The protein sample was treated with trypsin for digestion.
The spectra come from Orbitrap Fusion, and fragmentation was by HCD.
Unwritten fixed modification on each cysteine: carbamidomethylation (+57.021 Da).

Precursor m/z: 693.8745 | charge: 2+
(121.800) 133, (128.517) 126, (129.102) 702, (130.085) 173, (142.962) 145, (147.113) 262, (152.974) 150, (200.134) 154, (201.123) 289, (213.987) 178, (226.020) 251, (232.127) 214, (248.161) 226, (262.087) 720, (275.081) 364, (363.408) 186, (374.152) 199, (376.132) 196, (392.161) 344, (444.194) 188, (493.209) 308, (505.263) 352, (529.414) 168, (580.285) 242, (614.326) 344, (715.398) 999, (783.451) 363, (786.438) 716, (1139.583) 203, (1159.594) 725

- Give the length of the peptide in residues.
  13 residues long.

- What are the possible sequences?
  KVCNVAPIAGETK
How sure: near certain
Alternatives: nothing close

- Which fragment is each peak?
  y1 = 147.113, y2 = 248.161, y5 = 505.263, y7 = 715.398, y8 = 786.438, y11 = 1159.594, y11++ = 580.285, b11 = 1139.583, y1-H2O = 129.102, y1-NH3 = 130.085, CN internal = 275.081, VCN internal = 374.152

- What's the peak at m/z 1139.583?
  m/z 1139.583, ion b11, the first 11 residues (KVCNVAPIAGE), charge 1+.

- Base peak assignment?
  Identity of m/z 715.398: y7 - the last 7 residues (PIAGETK), charge 1+.